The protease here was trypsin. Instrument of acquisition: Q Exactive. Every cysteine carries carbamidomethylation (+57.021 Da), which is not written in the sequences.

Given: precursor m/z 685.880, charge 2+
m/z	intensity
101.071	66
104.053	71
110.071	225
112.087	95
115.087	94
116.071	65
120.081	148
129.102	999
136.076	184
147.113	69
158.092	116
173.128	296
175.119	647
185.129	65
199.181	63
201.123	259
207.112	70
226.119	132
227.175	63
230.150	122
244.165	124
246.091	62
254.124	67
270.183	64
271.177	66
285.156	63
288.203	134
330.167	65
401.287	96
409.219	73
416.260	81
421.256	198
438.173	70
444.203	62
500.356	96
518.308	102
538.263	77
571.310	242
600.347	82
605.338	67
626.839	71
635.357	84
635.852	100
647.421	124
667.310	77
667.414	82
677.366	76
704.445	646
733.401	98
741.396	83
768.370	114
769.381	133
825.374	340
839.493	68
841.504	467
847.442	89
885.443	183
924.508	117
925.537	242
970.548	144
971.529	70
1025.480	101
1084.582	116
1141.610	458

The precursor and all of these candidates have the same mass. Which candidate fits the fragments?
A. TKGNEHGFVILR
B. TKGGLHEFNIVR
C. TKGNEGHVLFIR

A, sequence TKGNEHGFVILR.

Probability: 99%
Peak annotations: 110.071 (H immonium) | 112.087 (R-NH3 immonium) | 120.081 (F immonium) | 158.092 (y(1)-NH3) | 175.119 (y(1)) | 199.181 (int IL-CO) | 227.175 (int IL) | 230.150 (b(2)) | 271.177 (y(2)-NH3) | 288.203 (y(2)) | 401.287 (y(3)) | 421.256 (y(7)++) | 438.173 (int GNEH) | 500.356 (y(4)) | 571.310 (y(10)++) | 626.839 (y(11)-NH3++) | 635.357 (y(11)++) | 647.421 (y(5)) | 667.310 (b(6)) | 677.366 (parent-NH3++) | 704.445 (y(6)) | 841.504 (y(7)) | 970.548 (y(8)) | 1084.582 (y(9)) | 1141.610 (y(10))